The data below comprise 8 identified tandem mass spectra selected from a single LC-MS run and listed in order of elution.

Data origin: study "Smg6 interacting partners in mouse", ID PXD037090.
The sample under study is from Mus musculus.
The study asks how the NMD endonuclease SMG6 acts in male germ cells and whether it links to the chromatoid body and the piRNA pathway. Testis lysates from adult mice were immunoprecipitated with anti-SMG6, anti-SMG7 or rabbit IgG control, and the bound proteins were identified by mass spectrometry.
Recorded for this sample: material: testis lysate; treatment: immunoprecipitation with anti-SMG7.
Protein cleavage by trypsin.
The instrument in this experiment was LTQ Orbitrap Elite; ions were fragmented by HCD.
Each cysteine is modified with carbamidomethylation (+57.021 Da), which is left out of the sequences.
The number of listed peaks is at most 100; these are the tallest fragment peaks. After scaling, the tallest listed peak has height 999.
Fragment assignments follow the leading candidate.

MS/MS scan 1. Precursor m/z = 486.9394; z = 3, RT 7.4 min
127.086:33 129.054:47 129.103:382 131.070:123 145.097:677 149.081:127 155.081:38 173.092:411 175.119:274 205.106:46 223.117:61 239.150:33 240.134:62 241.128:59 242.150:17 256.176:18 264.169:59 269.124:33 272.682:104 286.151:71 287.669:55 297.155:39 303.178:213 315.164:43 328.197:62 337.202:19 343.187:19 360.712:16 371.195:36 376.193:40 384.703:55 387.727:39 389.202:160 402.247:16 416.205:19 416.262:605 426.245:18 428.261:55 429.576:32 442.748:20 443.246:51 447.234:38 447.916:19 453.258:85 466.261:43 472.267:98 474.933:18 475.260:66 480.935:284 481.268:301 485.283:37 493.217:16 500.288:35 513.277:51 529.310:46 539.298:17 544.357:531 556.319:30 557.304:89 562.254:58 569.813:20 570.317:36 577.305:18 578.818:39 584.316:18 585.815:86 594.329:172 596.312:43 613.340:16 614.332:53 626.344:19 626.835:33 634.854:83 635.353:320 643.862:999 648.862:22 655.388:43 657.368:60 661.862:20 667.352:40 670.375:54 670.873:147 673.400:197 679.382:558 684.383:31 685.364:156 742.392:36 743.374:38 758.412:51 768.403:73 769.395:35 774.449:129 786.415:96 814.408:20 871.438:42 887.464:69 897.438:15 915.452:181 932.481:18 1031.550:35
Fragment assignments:
145.10  a2
155.08  b2-H2O
173.09  b2
175.12  y1
242.15  int LQ
256.18  int VR
264.17  y4-NH3++
272.68  y4++
286.15  y2-NH3
303.18  y2
328.20  y5-H2O++
337.20  y5++
343.19  b6++
384.70  b7-H2O++
387.73  y6++
416.26  y3
428.26  b4
429.58  y10+++
442.75  y7-H2O++
443.25  y7-NH3++
453.26  y11+++
480.94  precursor-H2O+++
481.27  precursor-NH3+++
513.28  b9-H2O++
529.31  a5
539.30  b5-H2O
544.36  y4
557.30  b5
569.81  b10-H2O++
578.82  b10++
585.82  y9-NH3++
594.33  y9++
634.85  y10-H2O++
635.35  y10-NH3++
643.86  y10++
655.39  y5-H2O
657.37  a6
667.35  b6-H2O
670.38  y11-H2O++
670.87  y11-NH3++
673.40  y5
679.38  y11++
685.36  b6
758.41  a7
768.40  b7-H2O
774.45  y6
786.42  b7
887.46  a8
897.44  b8-H2O
915.45  b8
1031.55  y8
First choice: TAVREQTEKLQR - very high

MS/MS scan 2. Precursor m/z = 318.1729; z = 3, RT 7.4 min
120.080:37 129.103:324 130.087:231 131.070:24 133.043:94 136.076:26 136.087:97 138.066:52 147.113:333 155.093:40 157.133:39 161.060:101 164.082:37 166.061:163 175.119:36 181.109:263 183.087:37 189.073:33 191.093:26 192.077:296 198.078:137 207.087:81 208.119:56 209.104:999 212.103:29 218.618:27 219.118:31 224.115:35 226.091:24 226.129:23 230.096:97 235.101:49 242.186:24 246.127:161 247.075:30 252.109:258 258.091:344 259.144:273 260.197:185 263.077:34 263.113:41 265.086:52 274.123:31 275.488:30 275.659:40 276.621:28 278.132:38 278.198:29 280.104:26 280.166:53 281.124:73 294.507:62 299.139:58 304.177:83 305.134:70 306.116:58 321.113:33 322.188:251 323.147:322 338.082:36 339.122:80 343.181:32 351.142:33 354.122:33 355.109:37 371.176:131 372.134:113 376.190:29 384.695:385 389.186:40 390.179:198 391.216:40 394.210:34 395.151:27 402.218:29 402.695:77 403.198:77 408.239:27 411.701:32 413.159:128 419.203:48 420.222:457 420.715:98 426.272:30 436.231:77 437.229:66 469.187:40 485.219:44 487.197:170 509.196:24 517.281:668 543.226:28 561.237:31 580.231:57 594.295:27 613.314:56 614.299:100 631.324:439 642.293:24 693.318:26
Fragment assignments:
129.10  y1-H2O
130.09  y1-NH3
133.04  imm(C(cam))
147.11  y1
157.13  a2
218.62  b4++
242.19  y2-H2O
259.14  y4++
260.20  y2
304.18  b3-H2O
322.19  b3
323.15  int AHN
371.18  int PCI
372.13  int NPC
384.70  y6++
402.22  y3-H2O
403.20  y3-NH3
411.70  y7-NH3++
419.20  b4-NH3
436.23  b4
485.22  int NPCI
509.20  int HNPC
517.28  y4
614.30  y5-NH3
631.32  y5
693.32  b6
First choice: LAHNPCIK - very high

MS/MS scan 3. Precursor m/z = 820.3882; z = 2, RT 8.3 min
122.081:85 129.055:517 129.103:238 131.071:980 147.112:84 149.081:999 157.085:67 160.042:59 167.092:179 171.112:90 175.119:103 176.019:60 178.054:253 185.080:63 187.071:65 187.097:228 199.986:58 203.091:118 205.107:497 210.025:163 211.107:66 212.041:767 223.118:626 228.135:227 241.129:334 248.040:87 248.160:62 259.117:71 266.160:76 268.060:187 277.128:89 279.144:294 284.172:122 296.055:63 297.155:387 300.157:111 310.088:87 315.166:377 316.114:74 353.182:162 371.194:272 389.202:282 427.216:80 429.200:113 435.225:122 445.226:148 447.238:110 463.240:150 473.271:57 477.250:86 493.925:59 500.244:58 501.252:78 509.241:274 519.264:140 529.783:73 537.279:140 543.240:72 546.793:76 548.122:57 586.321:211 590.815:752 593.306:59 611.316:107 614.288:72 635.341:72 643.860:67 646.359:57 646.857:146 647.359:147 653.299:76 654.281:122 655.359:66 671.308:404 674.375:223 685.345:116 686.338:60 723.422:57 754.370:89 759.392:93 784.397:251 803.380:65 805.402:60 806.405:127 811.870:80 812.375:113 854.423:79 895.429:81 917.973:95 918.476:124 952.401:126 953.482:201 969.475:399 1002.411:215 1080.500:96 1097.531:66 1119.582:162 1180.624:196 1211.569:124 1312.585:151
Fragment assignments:
129.10  y1-H2O
147.11  y1
171.11  b2
266.16  y2-H2O
284.17  y2
300.16  b3
429.20  b4
500.24  y4
543.24  b5
614.29  y5
653.30  b6-H2O
654.28  b6-NH3
671.31  b6
784.40  y7
811.87  precursor-NH3++
812.38  precursor-NH3++ M+1
895.43  y8-NH3
969.48  b9
1080.50  y10-NH3
1097.53  y10
1211.57  y11
First choice: LGEENQGQLGNESHK - high

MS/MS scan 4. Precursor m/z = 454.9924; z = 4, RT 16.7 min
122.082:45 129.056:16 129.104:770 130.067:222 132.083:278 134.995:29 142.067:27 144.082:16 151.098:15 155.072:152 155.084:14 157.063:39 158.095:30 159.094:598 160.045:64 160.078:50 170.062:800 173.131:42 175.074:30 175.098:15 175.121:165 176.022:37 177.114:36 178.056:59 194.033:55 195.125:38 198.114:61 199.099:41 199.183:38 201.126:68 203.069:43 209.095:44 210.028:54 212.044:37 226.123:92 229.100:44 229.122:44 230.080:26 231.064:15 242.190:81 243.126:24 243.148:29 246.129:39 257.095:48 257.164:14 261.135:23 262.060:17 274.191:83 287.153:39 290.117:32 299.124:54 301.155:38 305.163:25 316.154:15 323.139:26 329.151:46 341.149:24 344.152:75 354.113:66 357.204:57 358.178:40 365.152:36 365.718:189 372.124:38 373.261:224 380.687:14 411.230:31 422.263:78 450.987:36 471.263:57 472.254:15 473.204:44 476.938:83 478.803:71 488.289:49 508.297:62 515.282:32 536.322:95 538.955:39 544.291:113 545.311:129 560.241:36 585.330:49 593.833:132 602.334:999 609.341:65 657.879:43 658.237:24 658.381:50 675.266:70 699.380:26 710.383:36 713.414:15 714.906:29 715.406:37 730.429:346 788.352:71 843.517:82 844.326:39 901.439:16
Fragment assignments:
158.10  y1-NH3
159.09  imm(W)
175.07  int SD-CO
175.12  y1
201.13  int DI-CO
203.07  int SD
229.12  int DI
230.08  int DN
231.06  int DD
242.19  int LK
243.15  int NK
246.13  a2
257.16  y2-NH3
274.19  y2
329.15  int GGDV
344.15  int DDI
357.20  y7-NH3++
358.18  int DNK
365.15  b6-NH3++
365.72  y7++
373.26  y3
422.26  y8++
471.26  y4-NH3
473.20  int DNKD
476.94  y13+++
478.80  y9++
488.29  y4
515.28  y14+++
536.32  y10++
544.29  y15+++
545.31  y5
593.83  y11++
602.33  y6
657.88  y12++
658.38  y12++ M+1
714.91  y13++
715.41  y13++ M+1
730.43  y7
843.52  y8
844.33  b7-NH3
First choice: WSDNKDDILKGGDVVR - high

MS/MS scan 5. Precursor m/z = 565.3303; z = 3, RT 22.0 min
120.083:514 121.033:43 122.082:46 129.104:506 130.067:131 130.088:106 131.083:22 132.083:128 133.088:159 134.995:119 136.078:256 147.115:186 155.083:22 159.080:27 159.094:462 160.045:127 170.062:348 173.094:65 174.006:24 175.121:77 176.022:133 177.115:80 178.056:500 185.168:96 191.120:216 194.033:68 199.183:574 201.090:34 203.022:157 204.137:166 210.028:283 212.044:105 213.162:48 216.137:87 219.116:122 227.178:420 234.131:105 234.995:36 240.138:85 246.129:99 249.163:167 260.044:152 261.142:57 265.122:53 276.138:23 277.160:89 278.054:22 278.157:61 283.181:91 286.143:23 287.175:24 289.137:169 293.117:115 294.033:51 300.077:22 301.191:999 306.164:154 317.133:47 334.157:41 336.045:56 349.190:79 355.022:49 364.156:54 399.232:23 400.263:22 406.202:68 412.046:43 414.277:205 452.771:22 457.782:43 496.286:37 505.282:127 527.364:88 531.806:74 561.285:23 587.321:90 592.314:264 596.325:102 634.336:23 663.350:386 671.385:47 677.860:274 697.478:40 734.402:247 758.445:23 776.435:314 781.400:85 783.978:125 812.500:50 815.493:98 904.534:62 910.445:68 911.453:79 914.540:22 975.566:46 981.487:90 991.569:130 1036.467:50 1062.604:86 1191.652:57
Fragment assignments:
136.08  imm(Y)
175.12  y1
199.18  a2
227.18  b2
349.19  y3
505.28  y5
587.32  y12-H2O++
592.31  y6
596.33  y12++
663.35  y7
677.86  y13++
734.40  y14++
776.44  y8
1191.65  y12
First choice: LLIYRASTLASGVSSR - very high
Apparently also in the isolation window: WFQQKYDGIILPGK/3 at m/z 564.98, with y1 147.12, y2 204.14, y3 301.19, b2 334.16, y4 414.28, y5 527.36, y8 812.50, y9 975.57

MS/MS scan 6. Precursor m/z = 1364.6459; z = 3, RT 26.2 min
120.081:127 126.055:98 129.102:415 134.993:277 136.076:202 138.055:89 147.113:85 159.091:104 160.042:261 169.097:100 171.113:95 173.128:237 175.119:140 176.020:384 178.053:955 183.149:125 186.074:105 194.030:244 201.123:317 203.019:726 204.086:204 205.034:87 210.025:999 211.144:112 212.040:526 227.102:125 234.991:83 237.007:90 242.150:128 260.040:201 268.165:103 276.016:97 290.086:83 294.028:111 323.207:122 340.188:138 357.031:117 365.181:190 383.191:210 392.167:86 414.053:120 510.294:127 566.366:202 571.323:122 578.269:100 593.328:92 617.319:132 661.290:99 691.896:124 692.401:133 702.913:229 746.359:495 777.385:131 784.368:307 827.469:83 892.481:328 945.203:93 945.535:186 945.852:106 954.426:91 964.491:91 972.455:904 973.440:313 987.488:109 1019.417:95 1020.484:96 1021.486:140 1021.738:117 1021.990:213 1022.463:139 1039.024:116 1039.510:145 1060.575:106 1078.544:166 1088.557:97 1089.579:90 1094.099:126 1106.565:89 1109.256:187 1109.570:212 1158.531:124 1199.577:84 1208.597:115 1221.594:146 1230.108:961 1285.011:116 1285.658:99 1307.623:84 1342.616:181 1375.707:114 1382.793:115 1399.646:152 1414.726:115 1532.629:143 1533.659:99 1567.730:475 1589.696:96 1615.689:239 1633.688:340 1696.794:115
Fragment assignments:
159.09  imm(W)
175.12  y1
268.17  int PLG
340.19  int LEP
383.19  int TPPS
392.17  y3
510.29  int PLGLE
593.33  int PPSTPL
746.36  y7
784.37  y15++
954.43  b10
972.46  y9
1039.02  y20++
1158.53  y10
1221.59  y24-NH3++
1230.11  y24++
1342.62  y12
1399.65  y13
1532.63  b15
1567.73  y15
1615.69  b16-H2O
1633.69  b16
1696.79  y16
First choice: GSQAGSLHTDSSCMLTPPSTPLGLEPAGPSWPEPSGLCGR - high

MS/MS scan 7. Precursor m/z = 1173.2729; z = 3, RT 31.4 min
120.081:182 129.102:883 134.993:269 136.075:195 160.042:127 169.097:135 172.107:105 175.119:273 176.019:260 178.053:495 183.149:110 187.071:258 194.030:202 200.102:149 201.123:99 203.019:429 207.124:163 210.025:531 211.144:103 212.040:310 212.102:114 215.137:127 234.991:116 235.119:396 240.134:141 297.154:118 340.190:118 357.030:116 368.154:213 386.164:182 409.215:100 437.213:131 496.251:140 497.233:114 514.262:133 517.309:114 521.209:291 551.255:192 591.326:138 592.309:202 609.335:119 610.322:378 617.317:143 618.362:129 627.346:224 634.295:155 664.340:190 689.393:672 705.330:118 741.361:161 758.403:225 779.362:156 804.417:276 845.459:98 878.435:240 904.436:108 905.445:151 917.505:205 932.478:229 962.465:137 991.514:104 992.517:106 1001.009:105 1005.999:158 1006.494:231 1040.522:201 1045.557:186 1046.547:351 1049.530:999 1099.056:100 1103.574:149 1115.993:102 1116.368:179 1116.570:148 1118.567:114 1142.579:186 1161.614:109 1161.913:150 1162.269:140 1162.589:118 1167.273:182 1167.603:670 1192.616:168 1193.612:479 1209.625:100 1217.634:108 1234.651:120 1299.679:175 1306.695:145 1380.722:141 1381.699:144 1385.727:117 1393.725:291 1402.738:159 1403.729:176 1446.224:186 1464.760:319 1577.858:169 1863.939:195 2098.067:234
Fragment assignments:
120.08  imm(F)
136.08  imm(Y)
172.11  a2
175.12  y1
187.07  int GE
200.10  b2
201.12  int SL
207.12  int PH-CO
215.14  int TL
235.12  int PH
368.15  b4-H2O
386.16  b4
496.25  b5-H2O
497.23  b5-NH3
514.26  b5
517.31  y4
521.21  int PHGND
609.34  b6-H2O
610.32  b6-NH3
618.36  y5
627.35  b6
634.30  int PHGNDI
689.39  y6
741.36  b7-NH3
804.42  y7
904.44  b8-NH3
917.51  y8
932.48  y17++
962.47  b18-NH3++
1001.01  y18++
1040.52  y19-H2O++
1046.55  y9
1049.53  y19++
1099.06  y20++
1118.57  b10-NH3
1142.58  y21++
1167.27  precursor-H2O+++
1167.60  precursor-NH3+++
1193.61  y10
1217.63  b11-NH3
1234.65  b11
1306.70  y11
1380.72  y25++
1393.73  y12
1402.74  b13-H2O
1403.73  b13-NH3
1446.22  y26++
1464.76  y13
1577.86  y14
1863.94  y17
2098.07  y19
First choice: QAGEKIMYTLVSVPHGNDIASLFELDATTLQR - very high

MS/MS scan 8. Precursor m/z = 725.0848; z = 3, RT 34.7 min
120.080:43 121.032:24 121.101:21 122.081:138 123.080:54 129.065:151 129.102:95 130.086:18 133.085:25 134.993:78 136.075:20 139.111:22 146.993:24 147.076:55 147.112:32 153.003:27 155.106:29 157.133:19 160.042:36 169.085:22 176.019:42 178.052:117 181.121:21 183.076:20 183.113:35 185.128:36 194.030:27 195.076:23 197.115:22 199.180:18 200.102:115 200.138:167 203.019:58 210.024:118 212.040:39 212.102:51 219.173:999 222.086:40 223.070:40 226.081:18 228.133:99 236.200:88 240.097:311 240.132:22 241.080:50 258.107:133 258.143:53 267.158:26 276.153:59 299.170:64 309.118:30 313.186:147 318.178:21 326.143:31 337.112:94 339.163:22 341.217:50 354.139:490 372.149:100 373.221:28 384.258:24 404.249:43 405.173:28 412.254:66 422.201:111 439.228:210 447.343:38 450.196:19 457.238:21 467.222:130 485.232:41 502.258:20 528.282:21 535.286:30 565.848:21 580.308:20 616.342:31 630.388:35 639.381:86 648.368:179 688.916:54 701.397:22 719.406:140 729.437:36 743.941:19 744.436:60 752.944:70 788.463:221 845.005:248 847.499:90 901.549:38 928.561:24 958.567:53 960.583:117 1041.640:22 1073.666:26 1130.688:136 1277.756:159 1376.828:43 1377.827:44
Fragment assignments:
120.08  imm(F)
129.10  y1-H2O
130.09  y1-NH3
147.11  y1
157.13  int LA-CO
185.13  int LA
200.10  int AQ
200.14  int KA
228.13  int NI
240.10  b2-H2O
241.08  b2-NH3
258.11  b2
258.14  y2-H2O
267.16  y4-H2O++
276.15  y2
299.17  int AQV
313.19  int LAQ
318.18  int FGI
341.22  int NIL
354.14  b3-H2O
372.15  b3
373.22  int PFK
404.25  y3
412.25  int NILA
457.24  a4
467.22  b4-H2O
485.23  b4
565.85  y10++
580.31  b5-H2O
639.38  y11++
648.37  y5
688.92  y12++
701.40  y6-H2O
719.41  y6
743.94  y13-H2O++
744.44  y13-NH3++
752.94  y13++
788.46  y14++
845.01  y15++
847.50  y7
901.55  y16++
958.57  y17++
960.58  y8
1073.67  y9
1130.69  y10
1277.76  y11
1376.83  y12
1377.83  y12 M+1
First choice: EQNILAQVFGILKAPFKEK - very high